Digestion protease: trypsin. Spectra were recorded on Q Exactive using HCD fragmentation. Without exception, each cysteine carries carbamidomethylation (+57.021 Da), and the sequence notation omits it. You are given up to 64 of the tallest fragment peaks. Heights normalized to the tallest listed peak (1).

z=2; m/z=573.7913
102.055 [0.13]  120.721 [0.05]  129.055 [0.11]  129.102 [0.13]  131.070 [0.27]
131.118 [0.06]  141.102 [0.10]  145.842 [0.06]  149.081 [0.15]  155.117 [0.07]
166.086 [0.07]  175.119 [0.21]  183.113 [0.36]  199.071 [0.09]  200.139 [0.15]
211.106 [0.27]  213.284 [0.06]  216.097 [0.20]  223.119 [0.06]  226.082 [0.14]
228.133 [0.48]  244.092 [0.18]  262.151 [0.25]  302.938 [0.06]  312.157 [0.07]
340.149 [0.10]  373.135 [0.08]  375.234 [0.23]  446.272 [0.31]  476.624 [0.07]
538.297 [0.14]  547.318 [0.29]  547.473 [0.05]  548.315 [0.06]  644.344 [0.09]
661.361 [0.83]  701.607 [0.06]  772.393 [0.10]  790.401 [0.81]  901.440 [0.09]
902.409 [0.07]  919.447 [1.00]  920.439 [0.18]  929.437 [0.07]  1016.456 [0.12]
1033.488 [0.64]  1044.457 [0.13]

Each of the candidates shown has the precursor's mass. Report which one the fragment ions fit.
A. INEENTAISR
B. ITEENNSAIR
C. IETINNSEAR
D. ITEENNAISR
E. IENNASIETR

The answer is A, INEENTAISR.

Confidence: 99%
Peak identities: y1 at 175.119, y2 at 262.151, y3 at 375.234, y4 at 446.272, y5 at 547.318, y6 at 661.361, y7 at 790.401, y8 at 919.447, y9 at 1033.488, b2 at 228.133, y7-H2O at 772.393, y8-H2O at 901.440, y9-NH3 at 1016.456, b2-NH3 at 211.106, b3-NH3 at 340.149, a2 at 200.139, int(NT) at 216.097, int(NE-H2O) at 226.082, int(NE) at 244.092, int(NEE) at 373.135, imm(E) at 102.055